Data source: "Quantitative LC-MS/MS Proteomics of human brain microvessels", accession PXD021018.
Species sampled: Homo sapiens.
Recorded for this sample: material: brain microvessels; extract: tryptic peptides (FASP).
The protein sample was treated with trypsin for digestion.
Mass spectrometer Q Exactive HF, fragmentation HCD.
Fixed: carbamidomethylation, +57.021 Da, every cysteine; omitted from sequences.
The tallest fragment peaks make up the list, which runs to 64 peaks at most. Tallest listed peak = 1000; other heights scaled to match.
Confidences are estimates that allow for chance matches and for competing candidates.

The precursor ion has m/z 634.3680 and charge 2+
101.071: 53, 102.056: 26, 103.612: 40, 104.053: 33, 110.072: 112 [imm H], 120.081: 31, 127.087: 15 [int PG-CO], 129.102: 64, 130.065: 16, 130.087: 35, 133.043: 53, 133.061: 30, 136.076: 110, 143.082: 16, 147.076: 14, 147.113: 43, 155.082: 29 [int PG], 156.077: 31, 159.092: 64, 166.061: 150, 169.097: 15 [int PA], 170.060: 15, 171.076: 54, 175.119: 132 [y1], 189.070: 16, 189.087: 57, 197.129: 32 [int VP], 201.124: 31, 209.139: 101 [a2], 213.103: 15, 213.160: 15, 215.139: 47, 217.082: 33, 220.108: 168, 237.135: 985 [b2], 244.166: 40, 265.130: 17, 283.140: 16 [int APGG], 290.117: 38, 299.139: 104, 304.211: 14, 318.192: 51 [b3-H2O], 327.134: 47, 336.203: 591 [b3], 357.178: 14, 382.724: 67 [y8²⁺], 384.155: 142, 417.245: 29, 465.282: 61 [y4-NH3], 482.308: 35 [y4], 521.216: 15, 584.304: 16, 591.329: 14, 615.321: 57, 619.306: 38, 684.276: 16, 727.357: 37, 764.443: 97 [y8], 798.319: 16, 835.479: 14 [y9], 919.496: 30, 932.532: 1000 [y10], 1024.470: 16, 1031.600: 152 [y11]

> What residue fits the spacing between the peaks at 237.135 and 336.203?
gap=99.068; residue=valine (V); residue mass=99.068

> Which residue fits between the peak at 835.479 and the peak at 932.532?
gap=97.053; residue=proline (P); residue mass=97.053

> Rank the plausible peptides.
VHVPAPGGAPPIR
Conf.: 99%
Not ruled out: n/a

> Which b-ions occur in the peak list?
b2 and b3.

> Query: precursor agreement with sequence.
theoretical_mz=634.3671; error=+1.4 ppm.

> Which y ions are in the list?
y1, y4, y8, y9, y10 and y11.

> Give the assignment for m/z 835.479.
m/z: 835.479 | Ion: y9 | Description: the last 9 residues (APGGAPPIR), charge 1+